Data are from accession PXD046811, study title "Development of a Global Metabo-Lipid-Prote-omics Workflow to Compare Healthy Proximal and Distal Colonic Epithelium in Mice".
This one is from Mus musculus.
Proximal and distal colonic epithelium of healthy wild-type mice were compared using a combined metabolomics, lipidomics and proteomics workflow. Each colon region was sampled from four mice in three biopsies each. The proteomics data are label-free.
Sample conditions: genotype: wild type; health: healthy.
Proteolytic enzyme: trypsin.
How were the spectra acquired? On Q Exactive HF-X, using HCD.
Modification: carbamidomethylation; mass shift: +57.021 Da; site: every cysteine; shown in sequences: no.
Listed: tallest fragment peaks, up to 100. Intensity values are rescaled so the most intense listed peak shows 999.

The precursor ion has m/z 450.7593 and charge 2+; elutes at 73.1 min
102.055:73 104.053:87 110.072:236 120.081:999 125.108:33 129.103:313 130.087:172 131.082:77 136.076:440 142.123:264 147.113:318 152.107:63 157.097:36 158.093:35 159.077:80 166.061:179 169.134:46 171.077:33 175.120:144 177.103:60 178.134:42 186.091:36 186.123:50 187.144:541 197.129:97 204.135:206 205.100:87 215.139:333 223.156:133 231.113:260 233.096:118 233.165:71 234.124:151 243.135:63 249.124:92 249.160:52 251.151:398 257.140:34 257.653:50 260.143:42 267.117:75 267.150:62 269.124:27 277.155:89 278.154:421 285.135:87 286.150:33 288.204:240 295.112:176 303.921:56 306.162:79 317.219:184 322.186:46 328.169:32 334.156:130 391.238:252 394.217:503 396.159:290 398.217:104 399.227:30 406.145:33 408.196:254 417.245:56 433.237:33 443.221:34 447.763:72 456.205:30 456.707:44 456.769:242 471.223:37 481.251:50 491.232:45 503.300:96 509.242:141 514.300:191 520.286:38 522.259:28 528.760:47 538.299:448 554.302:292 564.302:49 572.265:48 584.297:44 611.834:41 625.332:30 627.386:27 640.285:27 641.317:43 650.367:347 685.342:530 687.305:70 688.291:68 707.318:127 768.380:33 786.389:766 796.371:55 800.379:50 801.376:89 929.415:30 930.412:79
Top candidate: LHFWLGK
How sure: 95%
Other candidates: IHFWIGK 5%
Mods: none
Calculated monoisotopic mass: 899.5018 Da
Mass error: +2.5 ppm
Fragment assignments, taking the likeliest candidate:
147.113 y1
204.135 y2
317.219 y3
503.300 y4
650.367 y5
394.217 y6²⁺
251.151 b2
398.217 b3
584.297 b4
129.103 y1-H2O
130.087 y1-NH3
186.123 y2-H2O
223.156 a2
110.072 Imm-H
120.081 Imm-F
Probably co-isolated: ITMYLMK, charge 2, m/z 450.24; its peaks: b2 215.139, y2 278.154, y3 391.238, b4 509.242, y4 554.302, y5 685.342, y6 786.389